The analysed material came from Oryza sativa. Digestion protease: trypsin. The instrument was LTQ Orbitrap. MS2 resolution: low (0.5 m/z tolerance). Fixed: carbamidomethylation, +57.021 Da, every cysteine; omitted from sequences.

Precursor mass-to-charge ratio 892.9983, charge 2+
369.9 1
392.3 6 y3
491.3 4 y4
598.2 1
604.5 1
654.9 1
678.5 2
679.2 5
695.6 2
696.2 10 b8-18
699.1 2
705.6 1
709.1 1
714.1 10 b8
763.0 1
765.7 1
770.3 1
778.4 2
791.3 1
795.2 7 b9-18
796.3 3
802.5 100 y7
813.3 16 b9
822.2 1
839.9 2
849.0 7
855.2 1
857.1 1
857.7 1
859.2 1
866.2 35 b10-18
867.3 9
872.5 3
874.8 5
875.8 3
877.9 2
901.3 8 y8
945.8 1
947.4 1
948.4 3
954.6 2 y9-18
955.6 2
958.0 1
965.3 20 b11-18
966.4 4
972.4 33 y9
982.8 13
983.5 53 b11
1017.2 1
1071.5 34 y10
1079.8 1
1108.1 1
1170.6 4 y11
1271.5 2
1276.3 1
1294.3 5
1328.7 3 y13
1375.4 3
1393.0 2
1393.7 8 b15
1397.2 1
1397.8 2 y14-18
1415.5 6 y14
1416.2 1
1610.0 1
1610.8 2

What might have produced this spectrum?
  NAAISGTVVAVPTLVGCR	99%